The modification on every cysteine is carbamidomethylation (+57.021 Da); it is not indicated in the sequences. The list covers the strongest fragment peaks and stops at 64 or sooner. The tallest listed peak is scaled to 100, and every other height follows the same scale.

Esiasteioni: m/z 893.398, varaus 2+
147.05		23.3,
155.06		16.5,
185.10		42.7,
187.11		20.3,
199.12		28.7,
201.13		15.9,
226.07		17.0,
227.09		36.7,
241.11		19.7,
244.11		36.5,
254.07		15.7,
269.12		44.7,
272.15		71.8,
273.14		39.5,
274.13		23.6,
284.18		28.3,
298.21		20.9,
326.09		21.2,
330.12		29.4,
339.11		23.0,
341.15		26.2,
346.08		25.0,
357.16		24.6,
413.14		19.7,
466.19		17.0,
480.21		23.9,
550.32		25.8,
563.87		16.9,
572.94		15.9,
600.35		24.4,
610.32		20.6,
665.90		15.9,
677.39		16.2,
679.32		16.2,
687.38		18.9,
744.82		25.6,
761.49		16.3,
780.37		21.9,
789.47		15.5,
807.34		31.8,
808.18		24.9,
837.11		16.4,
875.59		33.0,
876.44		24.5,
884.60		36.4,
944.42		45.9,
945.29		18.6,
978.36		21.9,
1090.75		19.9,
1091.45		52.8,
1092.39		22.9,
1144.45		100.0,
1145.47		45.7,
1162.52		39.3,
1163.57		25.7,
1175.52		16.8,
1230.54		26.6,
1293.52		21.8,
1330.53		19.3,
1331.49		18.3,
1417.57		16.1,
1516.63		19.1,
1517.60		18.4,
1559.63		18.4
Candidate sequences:
* ETDFMAFHQEHEVR[Label:13C(6)15N(4)], 99%
Formula: C71[13C]6H110N18[15N]4O25S
Calculated monoisotopic mass: 1784.7816 Da
Backbone bonds with an ion: 11 of 13
Protein's organism: Homo sapiens
Residues whose order the peaks leave open: E1-D3
Ion assignments:
ion	m/z
y1	185.10
y2	284.18
y3	413.14
y4	550.32
y5	679.32
y6	807.34
y7	944.42
y8	1091.45
y9	1162.52
y10	1293.52
b3	346.08
b11^2+	687.38
y9-18^2+	572.94
parent-18^2+	884.60
y7 iso1	945.29
y8 iso1	1092.39
y9 iso1	1163.57

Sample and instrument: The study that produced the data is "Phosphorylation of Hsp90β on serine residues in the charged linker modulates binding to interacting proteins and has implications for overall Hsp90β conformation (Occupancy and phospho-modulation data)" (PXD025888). Sample organism: Homo sapiens. Recorded on Orbitrap Fusion. Fragment m/z values are accurate only to about 0.5.